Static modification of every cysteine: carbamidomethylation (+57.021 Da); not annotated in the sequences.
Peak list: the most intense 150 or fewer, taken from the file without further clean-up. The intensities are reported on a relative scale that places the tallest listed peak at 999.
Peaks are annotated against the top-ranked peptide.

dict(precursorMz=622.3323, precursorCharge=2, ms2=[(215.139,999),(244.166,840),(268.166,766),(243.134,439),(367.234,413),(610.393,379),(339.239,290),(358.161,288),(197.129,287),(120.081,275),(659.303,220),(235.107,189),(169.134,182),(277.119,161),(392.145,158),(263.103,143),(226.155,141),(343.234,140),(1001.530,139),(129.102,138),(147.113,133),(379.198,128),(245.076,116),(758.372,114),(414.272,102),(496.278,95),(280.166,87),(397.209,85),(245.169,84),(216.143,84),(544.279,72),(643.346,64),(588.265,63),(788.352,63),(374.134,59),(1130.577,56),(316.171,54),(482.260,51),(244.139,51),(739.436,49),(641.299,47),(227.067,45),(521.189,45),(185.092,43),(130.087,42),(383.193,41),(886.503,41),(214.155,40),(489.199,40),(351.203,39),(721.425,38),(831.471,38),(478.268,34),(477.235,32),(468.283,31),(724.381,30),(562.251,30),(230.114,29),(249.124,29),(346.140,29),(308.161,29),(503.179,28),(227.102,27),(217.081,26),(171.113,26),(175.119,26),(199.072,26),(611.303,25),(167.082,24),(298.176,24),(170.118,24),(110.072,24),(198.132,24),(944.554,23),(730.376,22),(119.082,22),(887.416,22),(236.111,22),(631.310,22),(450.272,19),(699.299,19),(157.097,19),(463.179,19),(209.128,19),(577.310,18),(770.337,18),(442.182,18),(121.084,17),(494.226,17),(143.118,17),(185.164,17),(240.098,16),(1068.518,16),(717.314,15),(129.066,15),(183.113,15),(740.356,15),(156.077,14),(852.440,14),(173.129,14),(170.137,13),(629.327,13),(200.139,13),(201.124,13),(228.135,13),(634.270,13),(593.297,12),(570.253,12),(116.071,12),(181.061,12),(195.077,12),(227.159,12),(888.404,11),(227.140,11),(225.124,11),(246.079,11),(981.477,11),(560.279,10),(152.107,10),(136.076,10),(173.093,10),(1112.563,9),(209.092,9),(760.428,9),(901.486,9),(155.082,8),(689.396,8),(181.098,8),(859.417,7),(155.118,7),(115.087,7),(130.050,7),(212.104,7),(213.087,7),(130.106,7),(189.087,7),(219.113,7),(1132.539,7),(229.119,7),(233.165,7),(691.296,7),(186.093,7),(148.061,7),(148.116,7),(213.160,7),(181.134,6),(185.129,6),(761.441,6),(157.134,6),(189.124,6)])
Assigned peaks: 147.113 y1 +K, 244.166 y2 +P, 343.234 y3 +V, 414.272 y4 +A, 610.393 y6 +PV, 739.436 y7 +E, 886.503 y8 +F, 1001.530 y9 +D, 1130.577 y10 +E, 243.134 b2 +IE, 358.161 b3 +D, 634.270 b5 +FE, 129.102 y1-18, 130.087 y1-17, 226.155 y2-18, 227.140 y2-17, 721.425 y7-18, 1112.563 y10-18, 225.124 b2-18, 215.139 a2, 143.118 internal VA-28, 169.134 internal PV-28, 171.113 internal VA, 197.129 internal PV, 209.092 internal EP-18, 217.081 internal ED-28, 227.067 internal ED-18, 227.102 internal EP, 235.107 internal DF-28, 245.076 internal ED, 249.124 internal FE-28, 263.103 internal DF, 268.166 internal PVA, 277.119 internal FE, 367.234 internal PVAV, 374.134 internal EDF-18, 392.145 internal EDF, 397.209 internal EPVA, 489.199 internal DFEP, 521.189 internal EDFE, 120.081 Imm-F, 121.084 Imm-F 13C, 130.106 y1-18 13C, 148.116 y1 13C, 170.137 internal PV-28 13C, 198.132 internal PV 13C, 216.143 a2 13C, 236.111 internal DF-28 13C, 244.139 b2 13C, 245.169 y2 13C, 246.079 internal ED 13C
First choice: IEDFEPVAVPK, 99%
Modified residues: none
Formula: C58H90N12O18
Mass error: +0.4 ppm
Share of listed intensity explained: 73%
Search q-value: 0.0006
Taxon: Spodoptera frugiperda
Neutral mass: 1242.650 Da
Residues the ladder does not order: P6-V7

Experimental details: Species listed for the study: Spodoptera frugiperda and Trichoplusia ni. Sample details: strain: Sf21; material: cells; extract: tryptic peptides, high pH reversed-phase prefractionated; method: MaxQuant Andromeda peak list, HCD FTMS. Protein digestion was performed with trypsin. Peaks come from MaxQuant's processed lists, in which most multiply charged fragments are given as 1+.